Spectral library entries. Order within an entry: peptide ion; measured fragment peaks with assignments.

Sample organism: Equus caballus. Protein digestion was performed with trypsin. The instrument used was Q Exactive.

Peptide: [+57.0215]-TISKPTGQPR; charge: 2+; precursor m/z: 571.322
101.072,53 = Imm-Q
113.071,70
129.103,409
131.082,454 = a1
143.118,20
158.093,339 = y1-NH3
175.119,62 = y1
187.144,430
198.124,38 = internal-SK-H2O
199.144,93
200.140,77
215.140,85
216.135,249 = internal-SK
226.156,64 = internal-KP
244.166,999 = a2
255.145,103 = y2-NH3
272.161,118 = b2
272.173,37 = y2
328.180,40 = y6++
359.193,58 = b3
384.189,95 = internal-PTGQ
392.227,21 = y7++
449.905,30
457.253,45 = y4
469.277,36 = b4-H2O
558.302,63 = y5
638.326,56 = y6-NH3
655.353,918 = y6
713.369,44
783.446,109 = y7
800.401,125
852.468,33
853.453,56
870.480,720
911.429,33
929.444,214
983.559,39 = y9
Certainty: fairly confident, 85%